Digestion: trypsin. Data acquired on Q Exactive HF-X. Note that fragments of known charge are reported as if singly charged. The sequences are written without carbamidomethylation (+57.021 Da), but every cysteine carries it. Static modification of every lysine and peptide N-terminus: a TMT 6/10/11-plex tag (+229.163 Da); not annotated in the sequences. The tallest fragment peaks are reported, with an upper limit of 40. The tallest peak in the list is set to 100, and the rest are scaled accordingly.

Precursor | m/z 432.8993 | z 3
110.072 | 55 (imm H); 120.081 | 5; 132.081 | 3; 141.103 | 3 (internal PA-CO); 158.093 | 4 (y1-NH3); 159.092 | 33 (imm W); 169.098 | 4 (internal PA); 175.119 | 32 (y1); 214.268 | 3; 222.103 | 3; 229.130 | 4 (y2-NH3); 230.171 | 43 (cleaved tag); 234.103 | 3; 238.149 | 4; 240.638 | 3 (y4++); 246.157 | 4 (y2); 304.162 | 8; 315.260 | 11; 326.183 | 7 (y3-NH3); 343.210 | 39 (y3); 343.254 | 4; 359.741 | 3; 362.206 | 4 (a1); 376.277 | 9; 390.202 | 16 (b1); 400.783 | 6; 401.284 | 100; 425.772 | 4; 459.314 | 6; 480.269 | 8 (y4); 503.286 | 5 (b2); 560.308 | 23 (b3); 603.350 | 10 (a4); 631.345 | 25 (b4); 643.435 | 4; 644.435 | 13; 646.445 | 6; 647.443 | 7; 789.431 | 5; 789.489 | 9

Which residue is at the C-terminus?
R (arginine).

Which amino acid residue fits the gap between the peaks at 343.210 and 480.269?
Here the gap is 137.059, a match for histidine (H) with its residue mass of 137.059.

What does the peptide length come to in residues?
A total of 9 residues.

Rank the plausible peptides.
CIGAWHPAR
Confidence: 99%

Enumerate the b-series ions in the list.
b1, b2, b3 and b4.

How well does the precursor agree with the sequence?
Expected m/z 432.8993; deviation +0.1 ppm.